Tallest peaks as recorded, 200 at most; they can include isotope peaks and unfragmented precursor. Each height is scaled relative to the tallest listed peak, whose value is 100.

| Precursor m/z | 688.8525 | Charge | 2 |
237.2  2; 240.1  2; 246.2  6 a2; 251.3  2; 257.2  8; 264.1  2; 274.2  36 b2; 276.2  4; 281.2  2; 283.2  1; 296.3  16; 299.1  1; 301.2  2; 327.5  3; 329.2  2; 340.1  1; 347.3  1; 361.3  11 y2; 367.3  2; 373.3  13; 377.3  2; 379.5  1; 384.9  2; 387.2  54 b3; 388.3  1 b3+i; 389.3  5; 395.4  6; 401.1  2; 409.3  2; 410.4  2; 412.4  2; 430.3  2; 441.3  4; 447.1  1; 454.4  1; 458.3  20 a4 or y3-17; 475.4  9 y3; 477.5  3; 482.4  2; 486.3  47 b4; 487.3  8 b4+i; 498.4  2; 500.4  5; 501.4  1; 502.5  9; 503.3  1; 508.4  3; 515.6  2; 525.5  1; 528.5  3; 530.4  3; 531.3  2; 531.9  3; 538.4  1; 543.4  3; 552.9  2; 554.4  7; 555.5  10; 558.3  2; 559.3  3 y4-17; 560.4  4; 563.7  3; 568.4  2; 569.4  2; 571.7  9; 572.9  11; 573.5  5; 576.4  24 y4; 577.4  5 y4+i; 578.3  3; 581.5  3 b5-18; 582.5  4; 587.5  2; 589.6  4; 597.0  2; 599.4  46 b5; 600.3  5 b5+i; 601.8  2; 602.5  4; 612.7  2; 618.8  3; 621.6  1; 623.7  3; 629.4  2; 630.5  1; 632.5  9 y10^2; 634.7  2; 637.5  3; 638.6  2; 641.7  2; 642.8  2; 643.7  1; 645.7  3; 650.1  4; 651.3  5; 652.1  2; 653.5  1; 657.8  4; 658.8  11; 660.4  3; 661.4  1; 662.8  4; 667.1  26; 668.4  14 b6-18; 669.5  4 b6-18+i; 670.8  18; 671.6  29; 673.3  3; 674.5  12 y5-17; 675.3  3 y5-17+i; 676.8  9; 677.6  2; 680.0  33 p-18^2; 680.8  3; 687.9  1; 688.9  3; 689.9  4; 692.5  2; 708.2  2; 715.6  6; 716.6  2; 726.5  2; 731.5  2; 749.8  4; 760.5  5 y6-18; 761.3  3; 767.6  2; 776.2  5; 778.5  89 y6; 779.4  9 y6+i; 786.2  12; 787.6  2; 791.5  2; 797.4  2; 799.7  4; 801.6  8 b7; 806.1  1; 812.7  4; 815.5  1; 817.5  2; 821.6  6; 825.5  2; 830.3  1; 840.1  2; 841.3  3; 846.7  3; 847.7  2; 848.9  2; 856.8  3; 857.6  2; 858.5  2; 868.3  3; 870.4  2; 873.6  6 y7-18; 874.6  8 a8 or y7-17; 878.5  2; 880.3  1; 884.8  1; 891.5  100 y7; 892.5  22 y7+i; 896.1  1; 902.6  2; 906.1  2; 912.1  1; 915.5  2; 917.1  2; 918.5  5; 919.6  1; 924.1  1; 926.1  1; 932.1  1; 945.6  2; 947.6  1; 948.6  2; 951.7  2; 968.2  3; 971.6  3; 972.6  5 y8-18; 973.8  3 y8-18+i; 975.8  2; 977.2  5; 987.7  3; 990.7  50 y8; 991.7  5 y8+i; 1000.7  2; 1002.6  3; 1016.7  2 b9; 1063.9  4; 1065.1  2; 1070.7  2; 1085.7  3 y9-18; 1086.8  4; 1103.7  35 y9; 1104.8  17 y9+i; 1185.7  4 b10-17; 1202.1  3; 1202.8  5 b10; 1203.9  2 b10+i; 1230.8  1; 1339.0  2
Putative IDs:
#1 LC[Carbamidomethyl]LVLSDTNWR: 0.99
Elemental formula: C60H97N17O18S
Monoisotopic mass: 1375.6918 Da
Precursor error: -1.0 ppm
Matched intensity: 58%
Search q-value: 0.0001
Protein match: RNA-editing substrate-binding complex 6 protein domain-containing protein (Tb11.02.5390, Q384R6)
Species: Trypanosoma brucei
Order not shown by the fragments: S6-D7

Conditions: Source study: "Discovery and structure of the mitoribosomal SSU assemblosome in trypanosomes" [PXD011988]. The analysed material came from Trypanosoma brucei brucei TREU927. The proteins had been digested by trypsin. What were the spectra measured on? LTQ Orbitrap Elite. Fragment masses are of low resolution, good to about 0.5 m/z.